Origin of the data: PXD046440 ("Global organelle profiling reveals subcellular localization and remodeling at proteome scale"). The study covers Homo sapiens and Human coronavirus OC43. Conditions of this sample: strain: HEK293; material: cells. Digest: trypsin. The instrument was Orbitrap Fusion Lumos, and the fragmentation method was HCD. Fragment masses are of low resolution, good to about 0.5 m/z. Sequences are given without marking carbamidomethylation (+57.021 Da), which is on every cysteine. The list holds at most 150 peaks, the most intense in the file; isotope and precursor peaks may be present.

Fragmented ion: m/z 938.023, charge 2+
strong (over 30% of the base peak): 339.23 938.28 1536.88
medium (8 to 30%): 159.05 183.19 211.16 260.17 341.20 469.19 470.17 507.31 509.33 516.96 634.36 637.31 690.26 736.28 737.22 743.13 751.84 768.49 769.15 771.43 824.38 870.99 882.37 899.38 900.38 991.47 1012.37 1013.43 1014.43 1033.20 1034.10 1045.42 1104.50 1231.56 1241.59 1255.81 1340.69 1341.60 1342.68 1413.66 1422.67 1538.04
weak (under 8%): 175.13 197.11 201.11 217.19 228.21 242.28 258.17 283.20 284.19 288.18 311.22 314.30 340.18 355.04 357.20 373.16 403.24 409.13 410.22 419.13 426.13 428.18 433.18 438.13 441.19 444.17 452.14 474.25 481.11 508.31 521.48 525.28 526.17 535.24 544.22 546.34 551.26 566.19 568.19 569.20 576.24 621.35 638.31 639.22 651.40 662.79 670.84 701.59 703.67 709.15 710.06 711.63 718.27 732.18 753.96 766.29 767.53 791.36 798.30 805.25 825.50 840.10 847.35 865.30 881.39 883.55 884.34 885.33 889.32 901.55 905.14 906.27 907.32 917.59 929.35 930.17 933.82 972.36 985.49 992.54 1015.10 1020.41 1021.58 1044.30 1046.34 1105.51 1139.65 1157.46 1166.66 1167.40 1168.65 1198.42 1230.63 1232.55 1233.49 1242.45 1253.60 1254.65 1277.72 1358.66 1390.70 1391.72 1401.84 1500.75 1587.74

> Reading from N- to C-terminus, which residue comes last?
Lysine, symbol K.

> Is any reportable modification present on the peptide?
No, none.

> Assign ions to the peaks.
y2 +LK: 260.17
y3 +L: 373.16
y4 +T: 474.25
y6 +SE: 690.26
y8 +WD: 991.47
y9 +I: 1104.50
y10 +H: 1241.59
y10²⁺: 621.35
y11 +V: 1340.69
y11²⁺: 670.84
y13 +PV: 1536.88
y13²⁺: 769.15
b2 +PL: 211.16
b3 +Q: 339.23
b5 +PV: 535.24
b6 +V: 634.36
b7 +H: 771.43
b13²⁺: 751.84
b4-NH3: 419.13
b10-NH3: 1168.65
b11-H2O: 1254.65
a2: 183.19
a3: 311.22
a5: 507.31
Imm-W: 159.05
y8+i: 992.54
y9+i: 1105.51
y10+i: 1242.45
y13+i: 1538.04

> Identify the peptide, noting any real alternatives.
- PLQPVVHIWDSETLLK (99%)

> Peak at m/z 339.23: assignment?
Identity of m/z 339.23: b3 - the first 3 residues (PLQ), charge 1+.

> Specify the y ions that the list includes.
y2, y3, y4, y6, y8, y9, y10, y11 and y13.

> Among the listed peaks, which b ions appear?
b2, b3, b5, b6, b7 and b13.

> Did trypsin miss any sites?
Zero.